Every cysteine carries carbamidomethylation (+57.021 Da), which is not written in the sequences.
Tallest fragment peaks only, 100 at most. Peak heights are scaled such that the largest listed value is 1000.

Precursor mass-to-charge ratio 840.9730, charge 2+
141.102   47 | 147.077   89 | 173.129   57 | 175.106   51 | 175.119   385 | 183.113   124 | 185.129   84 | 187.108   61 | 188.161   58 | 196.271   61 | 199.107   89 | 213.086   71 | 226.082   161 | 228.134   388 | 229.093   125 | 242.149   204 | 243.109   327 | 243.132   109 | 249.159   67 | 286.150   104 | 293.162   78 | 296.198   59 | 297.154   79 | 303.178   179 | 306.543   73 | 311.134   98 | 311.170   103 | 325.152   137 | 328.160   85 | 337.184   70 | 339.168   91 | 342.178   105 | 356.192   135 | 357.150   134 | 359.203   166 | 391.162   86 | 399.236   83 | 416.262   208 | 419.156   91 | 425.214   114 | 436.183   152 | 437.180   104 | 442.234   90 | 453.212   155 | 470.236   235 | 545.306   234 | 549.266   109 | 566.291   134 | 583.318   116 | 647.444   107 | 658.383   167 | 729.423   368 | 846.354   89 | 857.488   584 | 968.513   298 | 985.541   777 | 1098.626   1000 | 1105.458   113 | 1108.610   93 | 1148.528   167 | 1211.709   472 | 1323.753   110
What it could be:
* LNNQLLQQAIELQR - firm
Formula: C72H125N23O23
Precursor error: -0.2 ppm
Intensity explained: 70%
Backbone bonds with an ion: 12 of 13
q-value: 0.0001
Organism: Madurella mycetomatis
What each peak is:
mz,ion
1098.626,y9+
985.541,y8+
857.488,y7+
1211.709,y10+
228.134,b2+
175.119,y1+
729.423,y6+
243.109,internal NQ
968.513,y8-NH3+
470.236,b4+
545.306,y4+
416.262,y3+
242.149,internal QL
303.178,y2+
658.383,y5+
453.212,b4-NH3+
325.152,b3-NH3+
356.192,internal NQL
566.291,b5-NH3+
357.150,internal NNQ
229.093,internal NN
583.318,b5+
243.132,internal IE
342.178,b3+
286.150,y2-NH3+
328.160,internal QQA
185.129,internal AI
399.236,y3-NH3+

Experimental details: The sample was taken from Madurella mycetomatis. Conditions of this sample: strain: MM55; material: mycelia; treatment: iron limitation; time: 7 days; medium: iron-deplete yeast nitrogen base with glucose and glutamine, pH 6.5; extract: SDS lysate, FASP tryptic digest. The digest was prepared with trypsin. MS/MS on Q Exactive, fragmentation by HCD.